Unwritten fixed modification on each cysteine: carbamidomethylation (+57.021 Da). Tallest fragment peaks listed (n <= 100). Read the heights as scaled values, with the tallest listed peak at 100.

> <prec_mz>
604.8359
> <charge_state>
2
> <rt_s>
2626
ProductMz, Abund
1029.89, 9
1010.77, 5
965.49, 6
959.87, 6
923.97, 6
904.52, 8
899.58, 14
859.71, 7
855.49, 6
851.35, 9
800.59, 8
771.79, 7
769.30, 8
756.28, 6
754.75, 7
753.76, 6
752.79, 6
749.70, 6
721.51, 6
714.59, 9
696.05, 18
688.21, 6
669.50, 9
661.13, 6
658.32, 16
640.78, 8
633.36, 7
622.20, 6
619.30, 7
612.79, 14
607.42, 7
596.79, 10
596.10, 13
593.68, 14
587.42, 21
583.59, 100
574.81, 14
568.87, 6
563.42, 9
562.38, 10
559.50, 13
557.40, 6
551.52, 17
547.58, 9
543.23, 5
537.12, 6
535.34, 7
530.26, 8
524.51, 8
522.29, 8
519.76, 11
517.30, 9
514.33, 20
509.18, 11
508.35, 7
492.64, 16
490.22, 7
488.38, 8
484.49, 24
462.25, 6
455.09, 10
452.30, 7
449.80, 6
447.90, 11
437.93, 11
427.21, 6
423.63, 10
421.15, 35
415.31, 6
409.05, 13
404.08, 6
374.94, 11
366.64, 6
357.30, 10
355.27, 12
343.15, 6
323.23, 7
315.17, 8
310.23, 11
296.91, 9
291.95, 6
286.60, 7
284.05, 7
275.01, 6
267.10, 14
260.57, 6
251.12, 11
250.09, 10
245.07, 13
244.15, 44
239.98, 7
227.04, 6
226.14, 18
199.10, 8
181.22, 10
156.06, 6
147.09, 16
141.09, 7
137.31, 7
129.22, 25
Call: (+43.01)-HEQIVTTLPK
How sure: fairly high
Could also be: none in contention
Modified residues: carbamylation on the N-terminus
Chemical formula: C53H89N15O17
Calculated monoisotopic mass: 1207.6561 Da
Bonds covered: 7 of 9
Protein: Large ribosomal subunit protein bL17 (rplQ, A9W4R4)
Organism: Methylorubrum extorquens
Interpreted peaks: y1-H2O 129.22, y1 147.09, b1 181.22, y2-H2O 226.14, y2 244.15, b2 310.23, y3 357.30, b3-NH3 421.15, b4 551.52, y5 559.50, precursor-H2O²⁺ 596.10, b5-NH3 633.36, y6 658.32, y8 899.58, b8 965.49

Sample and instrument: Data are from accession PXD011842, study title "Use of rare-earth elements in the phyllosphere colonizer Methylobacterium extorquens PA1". Sampled organism(s): Methylorubrum extorquens PA1. Recorded for this sample: strain: PA1; material: bacterial cells; setting: in planta (Arabidopsis thaliana phyllosphere). The digesting enzyme was trypsin. Acquired on Orbitrap Fusion with HCD. Expect fragment mass errors of up to 0.5 m/z.